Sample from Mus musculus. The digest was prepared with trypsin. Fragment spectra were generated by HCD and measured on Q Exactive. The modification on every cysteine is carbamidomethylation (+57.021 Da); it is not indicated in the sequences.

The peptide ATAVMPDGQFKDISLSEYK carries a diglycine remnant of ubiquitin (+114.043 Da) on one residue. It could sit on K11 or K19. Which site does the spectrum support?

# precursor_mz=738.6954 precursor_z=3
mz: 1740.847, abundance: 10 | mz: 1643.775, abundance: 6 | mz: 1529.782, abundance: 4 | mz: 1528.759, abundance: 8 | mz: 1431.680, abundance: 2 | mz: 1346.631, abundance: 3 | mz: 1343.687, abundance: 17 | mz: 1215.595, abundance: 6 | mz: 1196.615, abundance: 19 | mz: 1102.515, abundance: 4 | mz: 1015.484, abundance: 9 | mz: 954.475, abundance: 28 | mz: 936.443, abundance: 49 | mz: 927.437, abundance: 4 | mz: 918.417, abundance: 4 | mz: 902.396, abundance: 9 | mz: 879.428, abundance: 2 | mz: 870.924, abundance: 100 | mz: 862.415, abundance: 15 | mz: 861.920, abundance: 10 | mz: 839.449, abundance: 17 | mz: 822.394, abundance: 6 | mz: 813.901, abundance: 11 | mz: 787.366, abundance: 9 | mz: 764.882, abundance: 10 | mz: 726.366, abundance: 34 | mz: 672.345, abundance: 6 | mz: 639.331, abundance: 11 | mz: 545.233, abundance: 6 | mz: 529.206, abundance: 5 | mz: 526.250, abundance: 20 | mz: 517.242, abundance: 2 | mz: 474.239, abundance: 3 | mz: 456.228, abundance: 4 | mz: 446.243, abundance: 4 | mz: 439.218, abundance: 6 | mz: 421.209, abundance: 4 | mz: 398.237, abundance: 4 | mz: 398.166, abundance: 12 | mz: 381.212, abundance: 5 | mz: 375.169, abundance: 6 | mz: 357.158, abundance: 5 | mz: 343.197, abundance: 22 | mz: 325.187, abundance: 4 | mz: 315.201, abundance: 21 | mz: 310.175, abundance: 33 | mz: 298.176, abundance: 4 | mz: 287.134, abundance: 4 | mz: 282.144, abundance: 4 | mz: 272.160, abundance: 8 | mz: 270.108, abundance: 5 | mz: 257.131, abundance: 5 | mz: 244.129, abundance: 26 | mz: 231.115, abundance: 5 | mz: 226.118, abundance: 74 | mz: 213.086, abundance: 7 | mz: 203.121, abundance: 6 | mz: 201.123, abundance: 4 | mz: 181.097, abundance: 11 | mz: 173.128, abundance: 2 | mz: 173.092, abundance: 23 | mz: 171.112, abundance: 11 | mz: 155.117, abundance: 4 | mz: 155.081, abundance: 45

K11 carries the modification: ATAVMPDGQFK(+114.04)DISLSEYK. For y2 at 310.175, y6 at 726.366 and y8 at 954.475, K11 gives a match and placement on K19 gives none.

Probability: 99%
Marked peaks:
b2-H2O: 155.081
int AV: 171.112
b2: 173.092
int IS-CO: 173.128
int IS: 201.123
int VM-CO: 203.121
int PD: 213.086
b3-H2O: 226.118
int VM: 231.115
b3: 244.129
int PDG: 270.108
int TAV: 272.160
y2: 310.175
a4: 315.201
b4-H2O: 325.187
b4: 343.197
int PDGQ: 398.166
y3-H2O: 421.209
y3: 439.218
a5: 446.243
b5-H2O: 456.228
b5: 474.239
y4: 526.250
int PDGQF: 545.233
y5: 639.331
y10^2: 672.345
y6: 726.366
y12^2: 764.882
int PDGQFK(+114.04): 787.366
y13^2: 822.394
y7: 839.449
y14-H2O^2: 861.920
y14-NH3^2: 862.415
y14^2: 870.924
b16-H2O^2: 879.428
y15-H2O^2: 927.437
y15^2: 936.443
y8: 954.475
y9: 1196.615
y10: 1343.687
y12: 1528.759
y13: 1643.775
y14: 1740.847